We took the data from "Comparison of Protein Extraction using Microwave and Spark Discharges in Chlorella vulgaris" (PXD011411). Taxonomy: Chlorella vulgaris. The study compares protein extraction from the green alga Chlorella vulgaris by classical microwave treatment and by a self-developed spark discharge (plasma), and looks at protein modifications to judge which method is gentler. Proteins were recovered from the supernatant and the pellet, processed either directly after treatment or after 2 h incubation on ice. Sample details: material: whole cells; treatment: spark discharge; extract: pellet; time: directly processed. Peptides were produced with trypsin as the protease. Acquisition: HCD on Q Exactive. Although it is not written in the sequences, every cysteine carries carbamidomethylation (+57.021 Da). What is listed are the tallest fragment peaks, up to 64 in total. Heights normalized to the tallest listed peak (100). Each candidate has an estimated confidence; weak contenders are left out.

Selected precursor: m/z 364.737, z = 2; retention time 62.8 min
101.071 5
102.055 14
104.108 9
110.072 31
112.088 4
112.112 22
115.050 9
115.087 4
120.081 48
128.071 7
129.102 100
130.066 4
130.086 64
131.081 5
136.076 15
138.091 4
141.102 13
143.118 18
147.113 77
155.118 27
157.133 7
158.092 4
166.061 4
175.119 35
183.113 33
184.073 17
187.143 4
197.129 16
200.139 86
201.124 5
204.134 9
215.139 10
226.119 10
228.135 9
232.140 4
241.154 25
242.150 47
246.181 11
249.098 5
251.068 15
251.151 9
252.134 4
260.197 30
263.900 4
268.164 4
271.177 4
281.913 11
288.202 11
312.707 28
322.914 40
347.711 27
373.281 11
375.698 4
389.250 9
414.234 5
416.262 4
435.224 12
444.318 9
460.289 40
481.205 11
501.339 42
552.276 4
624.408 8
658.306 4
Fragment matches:
y1	147.113
y2	260.197
y3	373.281
y4	444.318
y5	501.339
b2	228.135
y1-18	129.102
y1-17	130.086
a2	200.139
internal-LGA	242.150
Candidates, best first: {"NLGALLK": "99%"}
Modifications: none; Molecular formula: C33H61N9O9; Share of listed intensity explained: 41%; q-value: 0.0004; From protein: Large ribosomal subunit protein uL4 C-terminal domain-containing protein (D9Q98_010585, A0A9D4TQP9); Residues: 318-324; Species: Chlorella vulgaris; Observed mass: 727.459 Da